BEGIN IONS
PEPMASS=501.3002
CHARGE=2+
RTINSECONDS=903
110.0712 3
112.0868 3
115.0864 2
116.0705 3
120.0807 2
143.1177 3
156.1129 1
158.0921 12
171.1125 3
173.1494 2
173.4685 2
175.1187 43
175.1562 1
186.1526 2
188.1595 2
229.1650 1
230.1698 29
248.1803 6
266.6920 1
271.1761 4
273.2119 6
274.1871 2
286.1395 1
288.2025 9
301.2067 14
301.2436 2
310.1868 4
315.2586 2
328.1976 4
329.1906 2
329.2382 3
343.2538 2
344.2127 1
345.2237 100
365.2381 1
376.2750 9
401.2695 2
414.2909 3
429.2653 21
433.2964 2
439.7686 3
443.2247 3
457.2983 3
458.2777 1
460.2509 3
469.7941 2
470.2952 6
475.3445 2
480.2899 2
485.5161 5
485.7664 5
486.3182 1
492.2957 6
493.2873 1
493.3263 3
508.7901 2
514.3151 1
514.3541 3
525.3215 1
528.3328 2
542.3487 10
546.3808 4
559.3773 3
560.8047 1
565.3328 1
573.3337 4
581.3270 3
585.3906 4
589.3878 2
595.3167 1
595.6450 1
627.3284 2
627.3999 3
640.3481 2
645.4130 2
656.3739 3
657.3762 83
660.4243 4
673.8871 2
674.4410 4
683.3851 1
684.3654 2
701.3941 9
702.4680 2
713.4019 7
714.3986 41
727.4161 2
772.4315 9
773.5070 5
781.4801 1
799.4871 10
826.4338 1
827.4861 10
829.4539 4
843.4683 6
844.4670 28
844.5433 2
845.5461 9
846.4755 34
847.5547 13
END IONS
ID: (tmt)-AQLDGLR, 99%
Modified residues: a TMT 6/10/11-plex tag on the N-terminus | Molecular formula: C40[13C]4H77N12[15N]O13 | Calculated monoisotopic mass: 1000.5868 Da | Mass error: -1.0 ppm | Bond coverage: 6 of 6 | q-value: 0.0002 | Protein match: Clathrin heavy chain (CTHT_0072960, G0SHQ1) | Protein positions: 1122-1128 | Measured neutral mass: 1000.586 Da | Order taken from the database: none
Peak annotations: 112.0868 is immonium R-NH3, 143.1177 is internal-GL-CO, 158.0921 is y1-NH3, 171.1125 is internal-GL, 175.1187 is y1, 230.1698 is tag ion, 271.1761 is y2-NH3, 273.2119 is a1, 286.1395 is internal-LDG, 288.2025 is y2, 301.2067 is b1, 328.1976 is y3-NH3, 345.2237 is y3, 401.2695 is a2, 429.2653 is b2, 443.2247 is y4-NH3, 460.2509 is y4, 492.2957 is p-H2O++, 514.3541 is a3, 525.3215 is b3-NH3, 542.3487 is b3, 573.3337 is y5, 640.3481 is b4-NH3, 657.3762 is b4, 683.3851 is y6-H2O, 684.3654 is y6-NH3, 701.3941 is y6, 714.3986 is b5, 799.4871 is a6, 827.4861 is b6

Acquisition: Source organism: Thermochaetoides thermophila. Experimental condition: strain: CGMCC 3.17990; material: mycelium; medium: CCM medium; time: 3 days growth; temperature: 30, 50 and 55 °C mixed in one TMT set; fraction: 3. The digestion used trypsin. Setup: Q Exactive Plus, HCD.